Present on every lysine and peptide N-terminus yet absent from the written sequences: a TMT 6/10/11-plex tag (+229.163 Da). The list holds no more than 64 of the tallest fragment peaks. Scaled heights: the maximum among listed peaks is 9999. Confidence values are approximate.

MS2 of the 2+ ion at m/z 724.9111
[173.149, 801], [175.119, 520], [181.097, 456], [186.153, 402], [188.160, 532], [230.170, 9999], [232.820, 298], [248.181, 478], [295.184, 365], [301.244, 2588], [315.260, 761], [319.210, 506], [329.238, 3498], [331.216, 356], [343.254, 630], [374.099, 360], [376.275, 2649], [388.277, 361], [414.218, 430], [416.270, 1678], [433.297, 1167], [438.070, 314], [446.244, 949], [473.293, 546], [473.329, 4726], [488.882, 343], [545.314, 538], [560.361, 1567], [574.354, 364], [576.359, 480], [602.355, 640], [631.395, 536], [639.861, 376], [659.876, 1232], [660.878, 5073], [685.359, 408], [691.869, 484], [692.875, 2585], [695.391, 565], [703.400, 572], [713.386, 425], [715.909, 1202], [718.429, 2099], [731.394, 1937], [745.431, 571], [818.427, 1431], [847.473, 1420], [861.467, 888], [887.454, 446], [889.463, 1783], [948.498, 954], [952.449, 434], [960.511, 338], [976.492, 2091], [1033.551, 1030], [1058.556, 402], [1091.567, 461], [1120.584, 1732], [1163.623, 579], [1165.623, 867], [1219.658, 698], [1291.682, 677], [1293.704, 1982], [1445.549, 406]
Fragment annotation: 376.275 (y(1)); 473.329 (y(2)); 560.361 (y(3)); 631.395 (y(4)); 718.429 (y(5)); 847.473 (y(6)); 1033.551 (y(7)); 1120.584 (y(8)); 329.238 (b(1)); 416.270 (b(2)); 602.355 (b(3)); 731.394 (b(4)); 818.427 (b(5)); 889.463 (b(6)); 976.492 (b(7)); 713.386 (b(4)-H2O); 301.244 (a(1)); 388.277 (a(2)); 574.354 (a(3)); 703.400 (a(4)); 861.467 (a(6)); 948.498 (a(7)); 715.909 (precursor-H2O++); 230.170 (intact tag)
Leading candidate: VSWESASPK 0.99
PTMs: only the fixed ones | Molecular formula: C60[13C]8H107N13[15N]2O19 | Calculated monoisotopic mass: 1447.8077 Da | Share of listed intensity explained: 61% | Bond coverage: 8 of 8 | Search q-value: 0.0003 | Taxon: Canis lupus | Observed mass: 1447.808 Da

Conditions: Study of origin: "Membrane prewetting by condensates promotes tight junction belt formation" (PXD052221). Species: Canis lupus familiaris. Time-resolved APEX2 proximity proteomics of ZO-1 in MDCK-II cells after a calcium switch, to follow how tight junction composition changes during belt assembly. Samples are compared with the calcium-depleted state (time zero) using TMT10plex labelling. Recorded for this sample: strain: MDCK-II. Protease for the digest: trypsin. For these measurements the instrument was Orbitrap Fusion Lumos.